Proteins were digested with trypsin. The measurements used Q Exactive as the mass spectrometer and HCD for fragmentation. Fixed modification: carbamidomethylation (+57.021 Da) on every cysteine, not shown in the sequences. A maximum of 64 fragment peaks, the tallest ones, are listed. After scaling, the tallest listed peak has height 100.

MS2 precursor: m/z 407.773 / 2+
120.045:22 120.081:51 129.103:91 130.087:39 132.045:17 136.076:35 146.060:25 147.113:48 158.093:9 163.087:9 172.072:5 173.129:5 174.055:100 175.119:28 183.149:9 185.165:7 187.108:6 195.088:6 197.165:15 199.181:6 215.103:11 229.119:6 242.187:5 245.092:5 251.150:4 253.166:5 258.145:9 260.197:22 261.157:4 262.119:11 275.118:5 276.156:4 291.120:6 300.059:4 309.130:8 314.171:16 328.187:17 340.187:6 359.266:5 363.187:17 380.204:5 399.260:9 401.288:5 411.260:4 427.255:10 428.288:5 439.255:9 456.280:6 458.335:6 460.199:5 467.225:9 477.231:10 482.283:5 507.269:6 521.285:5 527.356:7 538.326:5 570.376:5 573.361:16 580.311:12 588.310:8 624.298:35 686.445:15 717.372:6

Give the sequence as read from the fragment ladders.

Precursor neutral mass is 813.531 Da (m/z 407.773, charge state 2+).

y-ion ladder, read starting at the C-terminus, from H2O plus a proton (19.018):
y1 147.113: +128.095 = K
y2 260.197: +113.084 = L/I
y3 359.266: +99.069 = V
y4 458.335: +99.069 = V
y5 573.361: +115.026 = D
y6 686.445: +113.084 = L/I
The whole peptide (MH+) lies 128.09 above the last y ion, matching K

The b series goes from the N-terminus, and its starting value is a proton (1.007):
b2 242.187: +241.180 = a gap consistent with K + L/I
b4 456.280: +214.093 = a gap consistent with D + V
Interval from the last b ion to the full peptide (MH+ less H2O): 340.25 = a gap, left open

With a calculated mass of 813.532 Da, KIDVVIK is the matched peptide. Caveat: nothing in these steps tells L from I.

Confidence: secure, 99%
Fragment matches:
- 129.10: y1-H2O
- 130.09: y1-NH3
- 147.11: y1
- 242.19: b2
- 260.20: y2
- 314.17: DVV internal
- 328.19: IDV internal
- 340.19: b3-NH3
- 359.27: y3
- 399.26: parent-NH3++
- 427.26: IDVV internal
- 428.29: a4
- 439.26: b4-NH3
- 456.28: b4
- 458.34: y4
- 538.33: b5-NH3
- 573.36: y5
- 686.45: y6
Probable co-eluting peptide: HGNVVHLYER, 3+, precursor 408.55. Ions: y1 175.12, b2 195.09, b3 309.13, y3 467.23, b5 507.27, y4 580.31, y5 717.37